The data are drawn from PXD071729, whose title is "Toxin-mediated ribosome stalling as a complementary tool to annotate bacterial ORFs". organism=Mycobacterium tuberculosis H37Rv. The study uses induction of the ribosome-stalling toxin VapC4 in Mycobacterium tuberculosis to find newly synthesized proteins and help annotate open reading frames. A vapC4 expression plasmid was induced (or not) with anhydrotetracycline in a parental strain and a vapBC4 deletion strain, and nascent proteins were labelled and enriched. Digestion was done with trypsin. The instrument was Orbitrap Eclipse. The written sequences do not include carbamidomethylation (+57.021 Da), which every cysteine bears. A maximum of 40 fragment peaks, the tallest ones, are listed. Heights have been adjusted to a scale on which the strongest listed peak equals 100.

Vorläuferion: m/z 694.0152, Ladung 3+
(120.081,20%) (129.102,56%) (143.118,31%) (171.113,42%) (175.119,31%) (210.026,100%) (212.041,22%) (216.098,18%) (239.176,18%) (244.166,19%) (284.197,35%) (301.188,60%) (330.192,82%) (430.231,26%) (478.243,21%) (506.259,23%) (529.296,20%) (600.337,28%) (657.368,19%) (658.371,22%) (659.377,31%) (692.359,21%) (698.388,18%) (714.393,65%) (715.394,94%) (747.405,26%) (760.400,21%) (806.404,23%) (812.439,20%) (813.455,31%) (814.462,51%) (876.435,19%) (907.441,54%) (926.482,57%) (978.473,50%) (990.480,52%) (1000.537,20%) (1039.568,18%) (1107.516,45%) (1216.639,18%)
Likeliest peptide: LKDAGFQVADQTNSVNSSAK - 0.90
Mods: none
Calculated monoisotopic mass: 2079.0233 Da
Precursor error: +0.2 ppm
Share of listed intensity explained: 17%
Backbone bonds with an ion: 6 of 19
Source protein: Murein polymerase (ponA2, A0A5R1Z6W3)
Location: 718-737
Peak identities:
(120.081,20%)[F immonium] (129.102,56%)[y1-H2O] (143.118,31%)[?] (171.113,42%)[?] (175.119,31%)[?] (210.026,100%)[?] (212.041,22%)[?] (216.098,18%)[?] (239.176,18%)[?] (244.166,19%)[?] (284.197,35%)[?] (301.188,60%)[?] (330.192,82%)[?] (430.231,26%)[b8++] (478.243,21%)[?] (506.259,23%)[y5] (529.296,20%)[?] (600.337,28%)[?] (657.368,19%)[?] (658.371,22%)[?] (659.377,31%)[?] (692.359,21%)[y7] (698.388,18%)[?] (714.393,65%)[?] (715.394,94%)[?] (747.405,26%)[?] (760.400,21%)[b7] (806.404,23%)[y8] (812.439,20%)[?] (813.455,31%)[?] (814.462,51%)[?] (876.435,19%)[?] (907.441,54%)[y9] (926.482,57%)[?] (978.473,50%)[?] (990.480,52%)[?] (1000.537,20%)[?] (1039.568,18%)[?] (1107.516,45%)[?] (1216.639,18%)[?]
Looks chimeric with: VALINNGNLGM(ox)VR, charge 2, m/z 693.88; its peaks: b2 171.113, y1 175.119, b3 284.197, y4 478.243, y8 876.435, y9 990.480